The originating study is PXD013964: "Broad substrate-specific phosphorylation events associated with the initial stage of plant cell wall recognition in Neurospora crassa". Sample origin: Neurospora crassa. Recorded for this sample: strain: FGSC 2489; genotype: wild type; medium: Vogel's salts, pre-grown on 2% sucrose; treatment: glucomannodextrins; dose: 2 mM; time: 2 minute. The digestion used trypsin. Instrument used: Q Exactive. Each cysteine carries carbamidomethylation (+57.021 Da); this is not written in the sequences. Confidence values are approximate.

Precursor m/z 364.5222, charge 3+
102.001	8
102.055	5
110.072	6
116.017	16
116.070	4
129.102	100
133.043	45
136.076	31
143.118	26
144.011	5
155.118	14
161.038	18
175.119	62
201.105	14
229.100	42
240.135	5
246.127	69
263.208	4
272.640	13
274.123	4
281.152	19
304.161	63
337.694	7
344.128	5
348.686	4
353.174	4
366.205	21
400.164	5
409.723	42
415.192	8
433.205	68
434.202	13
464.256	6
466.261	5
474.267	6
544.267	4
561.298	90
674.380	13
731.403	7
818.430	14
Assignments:
m/z 102.055: E immonium
m/z 133.043: a1
m/z 175.119: y1
m/z 246.127: a2
m/z 272.640: y4-NH3++
m/z 274.123: b2
m/z 281.152: y4++
m/z 304.161: y2
m/z 337.694: y5++
m/z 366.205: y6++
m/z 400.164: b4-H2O
m/z 409.723: y7++
m/z 415.192: y3-H2O
m/z 433.205: y3
m/z 466.261: y8++
m/z 544.267: y4-NH3
m/z 561.298: y4
m/z 674.380: y5
m/z 731.403: y6
m/z 818.430: y7
Top hit: CLSGIKEER (prob. 0.99)
PTMs: only the fixed ones; Monoisotopic mass: 1090.5441 Da; Bond coverage: 8 of 8; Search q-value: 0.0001; Protein's organism: Neurospora crassa; Observed mass: 1090.545 Da; Order taken from the database: none